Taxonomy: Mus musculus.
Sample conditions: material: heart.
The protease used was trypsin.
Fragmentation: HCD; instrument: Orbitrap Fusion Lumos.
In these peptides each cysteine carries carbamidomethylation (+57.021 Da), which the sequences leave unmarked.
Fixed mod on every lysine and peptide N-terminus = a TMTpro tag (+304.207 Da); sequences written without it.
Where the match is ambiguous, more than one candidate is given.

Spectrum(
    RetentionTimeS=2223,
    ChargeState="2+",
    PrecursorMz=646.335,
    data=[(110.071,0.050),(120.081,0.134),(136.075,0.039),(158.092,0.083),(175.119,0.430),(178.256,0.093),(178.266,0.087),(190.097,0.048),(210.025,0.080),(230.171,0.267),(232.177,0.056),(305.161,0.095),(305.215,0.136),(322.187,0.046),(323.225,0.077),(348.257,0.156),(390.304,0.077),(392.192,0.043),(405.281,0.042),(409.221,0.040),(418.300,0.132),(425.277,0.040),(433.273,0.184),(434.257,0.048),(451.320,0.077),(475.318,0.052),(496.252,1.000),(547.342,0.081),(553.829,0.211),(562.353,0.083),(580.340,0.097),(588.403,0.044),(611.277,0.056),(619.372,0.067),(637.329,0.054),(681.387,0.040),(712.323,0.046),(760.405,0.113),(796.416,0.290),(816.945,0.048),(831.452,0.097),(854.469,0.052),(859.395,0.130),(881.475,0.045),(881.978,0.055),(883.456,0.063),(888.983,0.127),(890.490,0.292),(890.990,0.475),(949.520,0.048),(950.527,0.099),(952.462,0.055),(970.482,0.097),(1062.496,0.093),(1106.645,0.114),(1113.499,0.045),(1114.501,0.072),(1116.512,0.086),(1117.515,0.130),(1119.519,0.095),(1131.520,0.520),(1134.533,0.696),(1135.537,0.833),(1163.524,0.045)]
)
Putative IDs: {"QFTDSSFR": "99%"}
Chemical formula: C51[13C]7H87N13[15N]2O18; Monoisotopic mass: 1290.6529 Da; Intensity explained: 34%; Bonds covered: 7 of 7; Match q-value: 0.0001; Protein: Ceruloplasmin (Cp, Q61147); Position in protein: 781-788; Protein's organism: Mus musculus; Precursor neutral mass: 1290.655 Da; Residues whose order the peaks leave open: none
Assignments: 120.08 imm(F); 158.09 y_1-NH3; 175.12 y_1; 305.16 y_2-NH3; 305.22 cleaved tag; 322.19 y_2; 392.19 y_3-NH3; 405.28 a_1; 409.22 y_3; 433.27 b_1; 496.25 y_4; 580.34 b_2; 611.28 y_5; 637.33 parent-H2O²⁺; 681.39 b_3; 712.32 y_6; 796.42 b_4; 859.40 y_7; 883.46 b_5; 952.46 b_6-H2O; 970.48 b_6